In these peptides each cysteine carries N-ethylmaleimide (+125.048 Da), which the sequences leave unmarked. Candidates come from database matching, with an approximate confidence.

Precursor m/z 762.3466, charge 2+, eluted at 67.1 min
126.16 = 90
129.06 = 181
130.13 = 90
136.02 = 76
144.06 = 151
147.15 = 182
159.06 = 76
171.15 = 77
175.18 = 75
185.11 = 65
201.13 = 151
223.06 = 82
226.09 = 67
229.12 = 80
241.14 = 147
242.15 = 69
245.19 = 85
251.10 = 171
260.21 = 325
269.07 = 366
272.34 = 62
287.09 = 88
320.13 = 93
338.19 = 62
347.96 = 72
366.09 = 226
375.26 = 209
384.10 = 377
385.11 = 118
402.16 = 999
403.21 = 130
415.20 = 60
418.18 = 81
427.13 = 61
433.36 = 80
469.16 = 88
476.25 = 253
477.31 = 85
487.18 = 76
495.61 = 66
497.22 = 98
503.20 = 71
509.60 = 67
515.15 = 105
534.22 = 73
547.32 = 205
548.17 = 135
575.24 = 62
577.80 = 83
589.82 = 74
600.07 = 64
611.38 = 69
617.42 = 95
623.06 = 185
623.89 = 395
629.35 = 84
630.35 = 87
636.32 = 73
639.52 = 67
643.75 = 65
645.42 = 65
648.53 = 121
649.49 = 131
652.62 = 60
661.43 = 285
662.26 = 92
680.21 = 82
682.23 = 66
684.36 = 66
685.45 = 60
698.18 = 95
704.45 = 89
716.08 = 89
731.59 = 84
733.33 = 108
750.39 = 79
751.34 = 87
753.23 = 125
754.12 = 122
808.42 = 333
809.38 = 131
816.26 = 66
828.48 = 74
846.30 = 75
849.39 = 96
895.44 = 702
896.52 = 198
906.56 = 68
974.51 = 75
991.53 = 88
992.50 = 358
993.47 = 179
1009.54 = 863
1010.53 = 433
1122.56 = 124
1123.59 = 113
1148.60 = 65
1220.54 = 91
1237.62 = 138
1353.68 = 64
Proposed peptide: [Acetyl]-EDDLNSFNATDLK, probability 0.45
Assignments:
y1-H2O: 129.06
a1: 144.06
y1: 147.15
y2: 260.21
b2-H2O: 269.07
b2: 287.09
y3: 375.26
b3-H2O: 384.10
b3-H2O isotope: 385.11
b3: 402.16
b3 isotope: 403.21
y4: 476.25
y4 isotope: 477.31
a4: 487.18
b4-H2O: 497.22
b4: 515.15
y5: 547.32
b5-H2O: 611.38
b5: 629.35
y6: 661.43
y6 isotope: 662.26
b6-H2O: 698.18
prec-H2O 2+: 753.23
y7: 808.42
y7 isotope: 809.38
b7-NH3: 846.30
y8: 895.44
y8 isotope: 896.52
y9-H2O: 991.53
y9-NH3: 992.50
y9-NH3 isotope: 993.47
y9: 1009.54
y9 isotope: 1010.53
y10: 1122.56
y11: 1237.62

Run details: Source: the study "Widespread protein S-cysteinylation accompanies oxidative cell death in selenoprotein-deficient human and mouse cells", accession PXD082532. The study's record names Homo sapiens and Mus musculus. Experimental condition: extract: in-gel tryptic digest. The proteins underwent trypsin digestion. The instrument was Orbitrap Fusion Lumos, and the fragmentation method was HCD. Fragments were measured at unit resolution, so match them within 0.5 m/z.